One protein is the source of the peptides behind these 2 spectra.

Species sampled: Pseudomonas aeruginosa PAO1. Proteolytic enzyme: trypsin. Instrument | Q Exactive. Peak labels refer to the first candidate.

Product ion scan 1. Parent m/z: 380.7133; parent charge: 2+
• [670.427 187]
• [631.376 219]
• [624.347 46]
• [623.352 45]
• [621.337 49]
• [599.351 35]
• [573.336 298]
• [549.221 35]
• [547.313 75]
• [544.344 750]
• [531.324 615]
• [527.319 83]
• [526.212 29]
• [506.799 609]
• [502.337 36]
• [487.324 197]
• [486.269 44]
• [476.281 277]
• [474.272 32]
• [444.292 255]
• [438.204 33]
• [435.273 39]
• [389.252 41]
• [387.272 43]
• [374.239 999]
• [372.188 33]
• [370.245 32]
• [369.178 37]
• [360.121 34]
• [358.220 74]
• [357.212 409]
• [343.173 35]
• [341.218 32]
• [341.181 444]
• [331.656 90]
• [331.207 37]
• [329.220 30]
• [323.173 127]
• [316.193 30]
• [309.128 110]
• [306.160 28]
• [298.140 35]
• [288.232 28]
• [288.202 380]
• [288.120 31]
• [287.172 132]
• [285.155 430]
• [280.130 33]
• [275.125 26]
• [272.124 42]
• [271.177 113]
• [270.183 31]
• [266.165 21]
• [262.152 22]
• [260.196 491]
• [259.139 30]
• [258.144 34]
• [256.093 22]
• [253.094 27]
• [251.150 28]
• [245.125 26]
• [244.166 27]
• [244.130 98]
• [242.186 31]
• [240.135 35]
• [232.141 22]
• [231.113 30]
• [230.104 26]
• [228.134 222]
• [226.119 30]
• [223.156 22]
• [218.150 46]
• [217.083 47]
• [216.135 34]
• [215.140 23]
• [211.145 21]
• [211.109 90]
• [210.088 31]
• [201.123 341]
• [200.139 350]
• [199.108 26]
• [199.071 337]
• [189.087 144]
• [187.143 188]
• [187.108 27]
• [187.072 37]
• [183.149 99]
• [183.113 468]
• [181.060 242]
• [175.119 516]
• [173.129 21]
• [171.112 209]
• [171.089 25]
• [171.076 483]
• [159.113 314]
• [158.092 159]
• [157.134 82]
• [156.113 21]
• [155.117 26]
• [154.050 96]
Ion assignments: [(260.196, "y2 +LK"), (374.239, "y3 +N"), (487.324, "y4 +I"), (244.166, "y4²⁺"), (544.344, "y5 +G"), (631.376, "y6 +S"), (316.193, "y6²⁺"), (217.083, "b2 +ES"), (242.186, "y2-H2O"), (357.212, "y3-NH3"), (527.319, "y5-NH3"), (199.071, "b2-H2O"), (256.093, "b3-H2O"), (369.178, "b4-H2O"), (189.087, "a2"), (240.135, "int. SGI-H2O"), (258.144, "int. SGI"), (285.155, "int. GIN"), (341.218, "int. INL"), (372.188, "int. SGIN")]
Top candidate: ESGINLK
Confidence: 98%
Could also be: nothing close

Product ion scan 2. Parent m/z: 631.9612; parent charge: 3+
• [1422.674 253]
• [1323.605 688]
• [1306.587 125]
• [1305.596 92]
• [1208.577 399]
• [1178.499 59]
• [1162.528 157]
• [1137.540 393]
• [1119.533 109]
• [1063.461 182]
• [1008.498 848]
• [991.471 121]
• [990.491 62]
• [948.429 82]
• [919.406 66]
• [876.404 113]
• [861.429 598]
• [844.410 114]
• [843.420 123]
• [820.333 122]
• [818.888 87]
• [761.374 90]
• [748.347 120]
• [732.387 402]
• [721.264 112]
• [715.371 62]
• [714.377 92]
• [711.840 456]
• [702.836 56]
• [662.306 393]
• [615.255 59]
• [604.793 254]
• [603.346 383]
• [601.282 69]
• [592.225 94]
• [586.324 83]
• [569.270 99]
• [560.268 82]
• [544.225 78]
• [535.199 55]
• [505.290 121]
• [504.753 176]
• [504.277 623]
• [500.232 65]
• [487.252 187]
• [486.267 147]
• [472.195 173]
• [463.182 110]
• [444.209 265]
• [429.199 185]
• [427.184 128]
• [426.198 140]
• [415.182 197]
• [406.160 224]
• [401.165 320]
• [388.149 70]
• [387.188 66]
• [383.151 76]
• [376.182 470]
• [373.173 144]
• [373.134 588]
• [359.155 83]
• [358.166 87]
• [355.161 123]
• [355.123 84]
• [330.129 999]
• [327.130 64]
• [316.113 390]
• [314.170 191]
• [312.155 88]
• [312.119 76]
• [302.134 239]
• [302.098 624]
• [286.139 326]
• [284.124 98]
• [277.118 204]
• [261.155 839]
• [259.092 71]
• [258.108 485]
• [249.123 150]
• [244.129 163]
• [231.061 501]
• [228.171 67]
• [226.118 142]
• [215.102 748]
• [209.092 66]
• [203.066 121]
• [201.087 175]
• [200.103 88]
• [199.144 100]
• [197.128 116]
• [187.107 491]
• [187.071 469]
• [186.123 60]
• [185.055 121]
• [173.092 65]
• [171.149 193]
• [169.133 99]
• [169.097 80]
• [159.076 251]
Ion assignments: [(261.155, "y2 +NK"), (376.182, "y3 +D"), (504.277, "y4 +K"), (603.346, "y5 +V"), (732.387, "y6 +E"), (861.429, "y7 +E"), (1008.498, "y8 +F"), (504.753, "y8²⁺"), (1137.540, "y9 +E"), (569.270, "y9²⁺"), (1208.577, "y10 +A"), (604.793, "y10²⁺"), (1323.605, "y11 +D"), (662.306, "y11²⁺"), (1422.674, "y12 +V"), (711.840, "y12²⁺"), (761.374, "y13²⁺ +V"), (818.888, "y14²⁺ +D"), (876.404, "y15²⁺ +D"), (258.108, "b3 +AAD"), (373.134, "b4 +D"), (244.129, "y2-NH3"), (359.155, "y3-NH3"), (486.267, "y4-H2O"), (487.252, "y4-NH3"), (586.324, "y5-NH3"), (714.377, "y6-H2O"), (843.420, "y7-H2O"), (844.410, "y7-NH3"), (990.491, "y8-H2O"), (991.471, "y8-NH3"), (1119.533, "y9-H2O"), (560.268, "y9-H2O²⁺"), (1305.596, "y11-H2O"), (1306.587, "y11-NH3"), (702.836, "y12-H2O²⁺"), (355.123, "b4-H2O"), (159.076, "int. AD-CO"), (171.149, "int. VV-CO"), (173.092, "int. AE-CO"), (187.071, "int. AD"), (187.107, "int. DV-CO"), (199.144, "int. VV"), (201.087, "int. AE"), (203.066, "int. DD-CO"), (215.102, "int. DV"), (228.171, "int. VK"), (231.061, "int. DD"), (249.123, "int. EF-CO"), (259.092, "int. EE"), (277.118, "int. EF"), (286.139, "int. VDA"), (302.098, "int. ADD"), (314.170, "int. DVV"), (316.113, "int. DAE"), (330.129, "int. DDV"), (388.149, "int. EFE-H2O"), (401.165, "int. ADDV"), (406.160, "int. EFE"), (415.182, "int. VDAE"), (429.199, "int. DDVV"), (463.182, "int. DAEF"), (535.199, "int. EFEE")]
Top candidate: AADDVVDAEFEEVKDNK
Confidence: 99%
Could also be: nothing close

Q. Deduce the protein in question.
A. Chaperone protein DnaK (dnaK, Q9HV43).

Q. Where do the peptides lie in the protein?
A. ESGINLK (247-253), AADDVVDAEFEEVKDNK (621-637).

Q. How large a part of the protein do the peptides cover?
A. 4%, that is 24 of 637 residues.